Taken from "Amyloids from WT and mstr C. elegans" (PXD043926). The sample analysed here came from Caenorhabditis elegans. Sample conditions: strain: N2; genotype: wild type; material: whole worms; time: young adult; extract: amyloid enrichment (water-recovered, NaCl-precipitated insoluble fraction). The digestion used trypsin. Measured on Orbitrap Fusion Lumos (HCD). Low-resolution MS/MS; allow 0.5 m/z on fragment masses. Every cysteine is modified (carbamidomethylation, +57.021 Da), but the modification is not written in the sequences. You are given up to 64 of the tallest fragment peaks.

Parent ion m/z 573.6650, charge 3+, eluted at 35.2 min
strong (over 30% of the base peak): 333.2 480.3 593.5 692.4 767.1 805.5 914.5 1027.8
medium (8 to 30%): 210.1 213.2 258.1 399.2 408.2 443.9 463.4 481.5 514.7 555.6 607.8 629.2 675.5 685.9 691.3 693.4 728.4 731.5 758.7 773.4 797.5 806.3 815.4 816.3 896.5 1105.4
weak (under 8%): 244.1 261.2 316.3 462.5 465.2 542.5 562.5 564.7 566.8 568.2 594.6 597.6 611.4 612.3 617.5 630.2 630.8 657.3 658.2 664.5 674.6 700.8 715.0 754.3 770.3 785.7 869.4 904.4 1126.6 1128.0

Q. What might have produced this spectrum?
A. SVAIDKNSVLVLFGTR
Probability: 99%

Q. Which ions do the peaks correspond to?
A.
| m/z | ion |
|---|---|
| 593.5 | y5 |
| 480.3 | y4 |
| 692.4 | y6 |
| 805.5 | y7 |
| 767.1 | y14^2+ |
| 1027.8 | b10 |
| 914.5 | b9 |
| 333.2 | y3 |
| 815.4 | b8 |
| 481.5 | y4 isotope |
| 806.3 | y7 isotope |
| 443.9 | y8-H2O^2+ |
| 258.1 | b3 |
| 728.4 | b7 |
| 816.3 | b8 isotope |
| 896.5 | b9-H2O |
| 731.5 | y13^2+ |
| 693.4 | y6 isotope |
| 399.2 | b8-H2O^2+ |
| 408.2 | b8^2+ |
| 773.4 | b15^2+ |
| 514.7 | b10^2+ |
| 1126.6 | b11 |
| 617.5 | y11^2+ |
| 594.6 | y5 isotope |
| 611.4 | b12-H2O^2+ |

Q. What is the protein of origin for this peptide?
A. Histidine phosphatase family protein (acp-6, Q9GUF2), residues 23 to 38.

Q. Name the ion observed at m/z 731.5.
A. That's y13^2+ at m/z 731.5, in other words the last 13 residues (IDKNSVLVLFGTR), charge 2+.

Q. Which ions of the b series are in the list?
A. b3, b7, b8, b9, b10, b11 and b15.